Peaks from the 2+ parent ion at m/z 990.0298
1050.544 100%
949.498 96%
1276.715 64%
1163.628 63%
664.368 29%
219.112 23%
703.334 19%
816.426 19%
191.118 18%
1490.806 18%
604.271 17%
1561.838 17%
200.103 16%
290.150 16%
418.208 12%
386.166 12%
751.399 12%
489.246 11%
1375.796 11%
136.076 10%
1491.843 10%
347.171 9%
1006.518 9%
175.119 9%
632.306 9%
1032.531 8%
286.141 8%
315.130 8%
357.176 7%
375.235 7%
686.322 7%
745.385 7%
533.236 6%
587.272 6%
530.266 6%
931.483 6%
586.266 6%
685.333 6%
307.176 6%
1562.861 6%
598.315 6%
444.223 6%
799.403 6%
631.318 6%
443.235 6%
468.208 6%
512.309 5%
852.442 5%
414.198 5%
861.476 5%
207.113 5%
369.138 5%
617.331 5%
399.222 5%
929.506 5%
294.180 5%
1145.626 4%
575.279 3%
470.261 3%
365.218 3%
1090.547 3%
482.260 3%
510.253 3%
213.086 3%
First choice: AFAQADVLITPTSPTTAFK
Match probability: 0.99
Alternatives: n/a
Mods: none; Calculated mass: 1978.0411 Da; Share of listed intensity explained: 77%; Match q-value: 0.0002; Residues whose order the peaks leave open: A1-F2, P14-T16, F18-K19
Assignments: 1050.544 [y10] | 949.498 [y9] | 1276.715 [y12] | 1163.628 [y11] | 664.368 [y6] | 219.112 [b2] | 703.334 [b7] | 816.426 [b8] | 191.118 [a2] | 1490.806 [y14] | 604.271 [b6] | 1561.838 [y15] | 200.103 [int AQ] | 290.150 [b3] | 418.208 [b4] | 386.166 [int AQAD] | 751.399 [y7] | 489.246 [b5] | 347.171 [int FAQ] | 1032.531 [y10-H2O] | 286.141 [int ADV] | 315.130 [int QAD] | 931.483 [y9-H2O] | 586.266 [b6-H2O] | 685.333 [b7-H2O] | 799.403 [b8-NH3] | 852.442 [y8] | 414.198 [int QADV] | 399.222 [int ADVL] | 929.506 [b9] | 294.180 [y2] | 1145.626 [y11-H2O] | 365.218 [y3]

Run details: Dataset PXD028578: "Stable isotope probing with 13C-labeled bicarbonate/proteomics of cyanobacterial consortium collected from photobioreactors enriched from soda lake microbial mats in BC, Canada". The sample was sourced from Phormidium sp. OSCR. Sample details: material: cell pellet; treatment: 13C-bicarbonate (2% 13C); setting: stirred photobioreactor, 16:8 h light:dark. Enzyme used for proteolysis: trypsin. Acquisition details: instrument Q Exactive, fragmentation HCD.